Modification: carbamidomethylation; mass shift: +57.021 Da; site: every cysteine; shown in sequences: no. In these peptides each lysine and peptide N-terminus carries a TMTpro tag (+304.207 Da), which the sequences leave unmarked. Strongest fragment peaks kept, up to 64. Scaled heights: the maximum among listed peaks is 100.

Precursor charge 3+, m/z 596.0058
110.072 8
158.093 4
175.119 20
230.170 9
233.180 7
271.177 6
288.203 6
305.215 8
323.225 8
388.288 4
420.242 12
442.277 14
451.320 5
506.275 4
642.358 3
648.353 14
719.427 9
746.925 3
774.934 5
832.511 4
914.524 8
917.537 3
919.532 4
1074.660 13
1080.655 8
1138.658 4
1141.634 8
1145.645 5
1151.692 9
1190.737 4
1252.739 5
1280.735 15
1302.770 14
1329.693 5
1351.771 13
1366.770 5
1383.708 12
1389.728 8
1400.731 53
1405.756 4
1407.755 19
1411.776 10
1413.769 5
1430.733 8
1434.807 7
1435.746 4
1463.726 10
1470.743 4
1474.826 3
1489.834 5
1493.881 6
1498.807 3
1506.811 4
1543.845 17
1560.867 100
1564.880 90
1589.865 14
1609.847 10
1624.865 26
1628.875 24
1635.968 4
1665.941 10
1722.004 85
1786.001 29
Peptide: DLDKAEAM[Oxidation]IR (probable, 90%)
Elemental formula: C64[13C]14H134N16[15N]4O24S
Mass error: +0.2 ppm
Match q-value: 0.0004
From protein: Plectin isoform X1 (LOC103048428, A0A9F3QTW4)
Measured neutral mass: 1784.996 Da
Residues whose order the peaks leave open: L2-D3
Peak assignments: y1-17 158.093, y1 175.119, y2-17 271.177, y2 288.203, tag ion 305.215, b1 420.242, y4-64 442.277, y4 506.275, y6-64 642.358, b3 648.353, y7-64 1074.660, b4 1080.655, y7 1138.658, b5 1151.692, a6 1252.739, b6 1280.735, y9-64 1302.770, b7 1351.771, y9 1366.770, b8-64 1434.807, b8 1498.807, parent 1786.001

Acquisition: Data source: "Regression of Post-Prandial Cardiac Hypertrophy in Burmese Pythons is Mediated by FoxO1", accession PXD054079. In terms of species, the sample is from Python bivittatus. Conditions of this sample: material: heart ventricle tissue; mixed: pooled feeding timepoints (TMT multiplex). The digesting enzyme was trypsin. Instrument used: Q Exactive HF-X. Where isotope peaks gave a fragment's charge, it was converted to its singly charged m/z.